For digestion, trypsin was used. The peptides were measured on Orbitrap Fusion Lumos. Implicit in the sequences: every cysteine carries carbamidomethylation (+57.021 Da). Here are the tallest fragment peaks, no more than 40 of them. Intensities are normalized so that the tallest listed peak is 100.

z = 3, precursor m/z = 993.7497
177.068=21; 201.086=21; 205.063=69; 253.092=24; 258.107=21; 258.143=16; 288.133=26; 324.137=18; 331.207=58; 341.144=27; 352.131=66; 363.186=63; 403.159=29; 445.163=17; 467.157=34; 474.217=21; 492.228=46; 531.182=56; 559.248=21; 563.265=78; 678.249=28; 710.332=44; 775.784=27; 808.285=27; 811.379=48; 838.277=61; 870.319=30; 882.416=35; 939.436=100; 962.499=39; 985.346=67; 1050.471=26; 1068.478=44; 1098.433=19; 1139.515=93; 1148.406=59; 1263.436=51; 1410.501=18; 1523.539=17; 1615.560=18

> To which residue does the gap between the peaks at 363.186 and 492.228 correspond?
The two peaks differ by 129.042; this matches glutamate (E), residue mass 129.043.

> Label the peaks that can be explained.
177.07: a2+, 201.09: int AE, 205.06: b2+, 253.09: int HD, 258.11: int AEG, 258.14: y2-H2O+, 288.13: b3-CH4SO+, 324.14: a3+, 352.13: b3+, 363.19: y3+, 403.16: b4-CH4SO+, 445.16: int CFH, 467.16: b4+, 474.22: y4-H2O+, 492.23: y4+, 531.18: int HDYD, 563.27: y5+, 710.33: y6+, 811.38: y7+, 882.42: y8+, 939.44: y9+, 1050.47: y10-H2O+, 1068.48: y10+, 1139.52: y11+

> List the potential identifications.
{"M(ox)GFDYFCFHDYDLIAEGATFAESEK": 0.99}

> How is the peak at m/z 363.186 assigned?
The m/z 363.186 peak is y3+, meaning the last 3 residues (SEK), charge 1+.

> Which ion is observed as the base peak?
m/z 939.436: y9+, the last 9 residues (GATFAESEK), charge 1+.

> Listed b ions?
b2, b3 and b4.

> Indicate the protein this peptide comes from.
Xylose isomerase (xylA, A5FID3), residues 98 to 122.